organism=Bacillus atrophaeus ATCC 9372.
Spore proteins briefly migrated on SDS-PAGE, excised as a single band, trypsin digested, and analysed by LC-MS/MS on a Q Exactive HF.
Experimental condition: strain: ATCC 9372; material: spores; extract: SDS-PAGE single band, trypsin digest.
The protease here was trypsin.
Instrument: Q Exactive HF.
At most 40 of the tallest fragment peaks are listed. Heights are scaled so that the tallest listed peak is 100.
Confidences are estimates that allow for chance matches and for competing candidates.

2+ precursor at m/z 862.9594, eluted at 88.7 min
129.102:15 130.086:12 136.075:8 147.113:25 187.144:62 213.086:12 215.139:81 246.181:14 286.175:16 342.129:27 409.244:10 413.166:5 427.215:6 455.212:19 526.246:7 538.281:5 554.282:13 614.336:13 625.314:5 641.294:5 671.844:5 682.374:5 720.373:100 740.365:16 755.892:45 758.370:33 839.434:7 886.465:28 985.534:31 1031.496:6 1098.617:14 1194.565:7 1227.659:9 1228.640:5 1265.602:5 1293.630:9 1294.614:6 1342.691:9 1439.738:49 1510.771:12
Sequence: TLAPDEIVKGYEYVK
Probability correct: 99%
Could also be: none
Formula: C80H125N17O25
Calculated mass: 1723.9033 Da
Error: +0.6 ppm
Intensity explained: 91%
Species: Bacillus atrophaeus
Observed mass: 1723.904 Da
Peak assignments:
m/z 129.102: y_1-H2O
m/z 130.086: y_1-NH3
m/z 136.075: imm. Y
m/z 147.113: y_1
m/z 187.144: a_2
m/z 213.086: int. PD
m/z 215.139: b_2
m/z 246.181: y_2
m/z 286.175: b_3
m/z 342.129: int. PDE
m/z 409.244: y_3
m/z 413.166: int. APDE
m/z 455.212: int. PDEI
m/z 538.281: y_4
m/z 554.282: int. PDEIV
m/z 614.336: y_10^2+
m/z 671.844: y_11^2+
m/z 682.374: int. PDEIVK
m/z 720.373: y_12^2+
m/z 740.365: b_13^2+
m/z 755.892: y_13^2+
m/z 758.370: y_6
m/z 886.465: y_7
m/z 985.534: y_8
m/z 1098.617: y_9
m/z 1227.659: y_10
m/z 1342.691: y_11
m/z 1439.738: y_12
m/z 1510.771: y_13